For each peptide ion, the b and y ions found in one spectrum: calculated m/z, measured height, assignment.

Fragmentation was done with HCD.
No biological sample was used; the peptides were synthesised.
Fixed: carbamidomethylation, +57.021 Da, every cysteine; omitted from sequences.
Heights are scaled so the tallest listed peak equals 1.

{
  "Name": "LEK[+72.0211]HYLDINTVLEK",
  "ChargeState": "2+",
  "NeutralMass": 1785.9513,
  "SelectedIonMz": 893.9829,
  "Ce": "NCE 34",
  "peaks": [[147.113, 1.00, "y1"], [243.134, 0.38, "b2"], [276.155, 0.49, "y2"], [389.239, 0.93, "y3"], [443.250, 0.83, "b3"], [580.309, 0.69, "b4"], [589.356, 0.28, "y5"], [672.862, 0.26, "y11^2"], [703.398, 0.26, "y6"], [743.372, 0.65, "b5"], [772.920, 0.48, "y12^2"], [816.483, 0.38, "y7"], [856.456, 0.44, "b6"], [931.509, 0.24, "y8"], [971.483, 0.99, "b7"], [1044.594, 0.70, "y9"], [1084.567, 0.48, "b8"], [1198.610, 0.48, "b9"], [1207.657, 0.77, "y10"], [1344.716, 0.93, "y11"]]
}

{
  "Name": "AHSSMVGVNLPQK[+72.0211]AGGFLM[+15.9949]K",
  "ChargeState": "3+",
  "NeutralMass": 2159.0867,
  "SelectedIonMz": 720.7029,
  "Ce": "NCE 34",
  "peaks": [[147.113, 0.34, "y1"], [209.103, 0.39, "b2"], [294.148, 0.31, "y2"], [296.135, 0.12, "b3"], [307.142, 0.02, "b6^2"], [335.652, 0.03, "b7^2"], [383.167, 0.10, "b4"], [385.187, 0.07, "b8^2"], [407.232, 0.12, "y3"], [442.208, 0.04, "b9^2"], [498.750, 0.06, "b10^2"], [514.208, 0.27, "b5"], [534.281, 0.03, "y9^2"], [554.301, 0.11, "y4"], [582.808, 0.55, "y10^2"], [611.322, 0.12, "y5"], [613.276, 0.55, "b6"], [639.350, 0.06, "y11^2"], [668.344, 0.50, "y6"], [670.298, 0.87, "b7"], [739.381, 0.52, "y7"], [769.366, 0.56, "b8"], [883.409, 1.00, "b9"], [939.497, 0.29, "y8"], [996.493, 0.47, "b10"], [1007.498, 0.02, "b19^2"], [1067.555, 0.11, "y9"], [1093.546, 0.04, "b11"], [1164.608, 0.92, "y10"], [1221.604, 0.08, "b12"], [1277.692, 0.03, "y11"], [1391.735, 0.03, "y12"]]
}

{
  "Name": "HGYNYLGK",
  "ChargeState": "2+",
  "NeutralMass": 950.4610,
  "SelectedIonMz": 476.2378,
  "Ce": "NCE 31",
  "peaks": [[147.113, 0.43, "y1"], [195.088, 0.34, "b2"], [204.134, 1.00, "y2"], [236.601, 0.01, "b4^2"], [317.218, 0.18, "y3"], [318.132, 0.04, "b5^2"], [358.151, 0.13, "b3"], [374.674, 0.01, "b6^2"], [472.194, 0.44, "b4"], [480.282, 0.06, "y4"], [594.325, 0.03, "y5"], [635.257, 0.71, "b5"], [748.341, 0.23, "b6"], [757.388, 0.08, "y6"], [805.363, 0.09, "b7"], [814.409, 0.46, "y7"]]
}

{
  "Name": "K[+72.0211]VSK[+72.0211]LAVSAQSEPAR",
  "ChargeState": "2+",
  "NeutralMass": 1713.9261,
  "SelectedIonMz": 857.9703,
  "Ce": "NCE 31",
  "peaks": [[175.119, 1.00, "y1"], [246.156, 0.03, "y2"], [300.192, 0.24, "b2"], [343.209, 0.32, "y3"], [387.224, 0.03, "b3"], [559.283, 0.11, "y5"], [587.340, 0.03, "b4"], [622.348, 0.01, "b11^2"], [687.342, 0.24, "y6"], [700.424, 0.04, "b5"], [758.379, 0.09, "y7"], [845.411, 0.25, "y8"], [944.480, 0.12, "y9"], [1015.517, 0.38, "y10"], [1128.601, 0.33, "y11"], [1328.717, 0.10, "y12"], [1415.749, 0.26, "y13"]]
}

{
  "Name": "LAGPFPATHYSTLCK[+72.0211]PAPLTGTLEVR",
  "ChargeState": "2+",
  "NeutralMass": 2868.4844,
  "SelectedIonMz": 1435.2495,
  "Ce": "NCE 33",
  "peaks": [[175.119, 0.42, "y1"], [274.187, 0.43, "y2"], [892.468, 0.29, "b9"], [985.568, 0.43, "y9"], [1153.658, 1.00, "y11"], [1353.774, 0.20, "y12"]]
}

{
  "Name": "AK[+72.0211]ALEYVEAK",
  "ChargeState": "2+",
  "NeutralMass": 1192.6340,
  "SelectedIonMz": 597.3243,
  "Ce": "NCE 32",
  "peaks": [[147.113, 0.25, "y1"], [218.150, 0.29, "y2"], [272.160, 1.00, "b2"], [343.198, 0.47, "b3"], [347.193, 0.24, "y3"], [446.261, 0.17, "y4"], [456.282, 0.02, "b4"], [488.753, 0.01, "b8^2"], [524.271, 0.04, "b9^2"], [561.806, 0.03, "y9^2"], [585.324, 0.03, "b5"], [609.324, 0.26, "y5"], [738.367, 0.22, "y6"], [748.388, 0.03, "b6"], [851.451, 0.39, "y7"], [922.488, 0.97, "y8"], [1047.536, 0.02, "b9"], [1122.604, 0.02, "y9"]]
}

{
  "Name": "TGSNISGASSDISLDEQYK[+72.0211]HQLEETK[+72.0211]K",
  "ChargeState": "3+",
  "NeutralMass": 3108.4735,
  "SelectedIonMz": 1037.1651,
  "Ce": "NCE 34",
  "peaks": [[147.113, 0.52, "y1"], [159.076, 0.42, "b2"], [246.108, 0.28, "b3"], [347.229, 0.54, "y2"], [360.151, 1.00, "b4"], [448.277, 0.36, "y3"], [473.235, 0.53, "b5"], [577.319, 0.52, "y4"], [706.362, 0.41, "y5"], [819.446, 0.29, "y6"], [947.504, 0.38, "y7"], [1013.466, 0.43, "b19^2"], [1084.563, 0.78, "y8"], [1211.585, 0.43, "y19^2"], [1275.614, 0.21, "y21^2"], [1284.679, 0.41, "y9"], [1319.130, 0.91, "y22^2"], [1447.743, 0.32, "y10"], [1704.844, 0.25, "y12"], [1819.871, 0.30, "y13"]]
}